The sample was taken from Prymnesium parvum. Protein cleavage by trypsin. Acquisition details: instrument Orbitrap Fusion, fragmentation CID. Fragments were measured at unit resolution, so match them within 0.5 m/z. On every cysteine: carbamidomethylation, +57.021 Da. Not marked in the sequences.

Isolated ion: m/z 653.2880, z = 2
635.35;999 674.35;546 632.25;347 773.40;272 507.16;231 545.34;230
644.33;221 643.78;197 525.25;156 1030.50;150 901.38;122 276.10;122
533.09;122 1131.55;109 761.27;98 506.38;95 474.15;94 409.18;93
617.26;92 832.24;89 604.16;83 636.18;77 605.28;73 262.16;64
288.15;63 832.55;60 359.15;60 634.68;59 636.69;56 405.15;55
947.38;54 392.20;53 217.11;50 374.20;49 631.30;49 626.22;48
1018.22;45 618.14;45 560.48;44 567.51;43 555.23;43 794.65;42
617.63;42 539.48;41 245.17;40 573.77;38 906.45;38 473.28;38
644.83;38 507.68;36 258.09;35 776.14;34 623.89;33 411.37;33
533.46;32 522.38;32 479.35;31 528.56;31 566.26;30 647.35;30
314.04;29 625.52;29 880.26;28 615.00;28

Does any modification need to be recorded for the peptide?
No, none to report.

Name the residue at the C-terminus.
Residue: arginine (R).

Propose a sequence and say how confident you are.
{"DCEQVEADALR": 0.99}

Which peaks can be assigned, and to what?
258.09 is b2-H2O, 276.10 is b2, 288.15 is y2, 359.15 is y3, 405.15 is b3, 474.15 is y4, 533.09 is b4, 545.34 is y5, 604.16 is a5, 632.25 is b5, 644.33 is parent-H2O++, 674.35 is y6, 761.27 is b6, 773.40 is y7, 832.24 is b7, 901.38 is y8, 947.38 is b8, 1018.22 is b9, 1030.50 is y9, 1131.55 is b10

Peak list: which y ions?
y2, y3, y4, y5, y6, y7, y8 and y9.

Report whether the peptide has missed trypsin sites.
Zero.

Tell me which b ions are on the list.
b2, b3, b4, b5, b6, b7, b8, b9 and b10.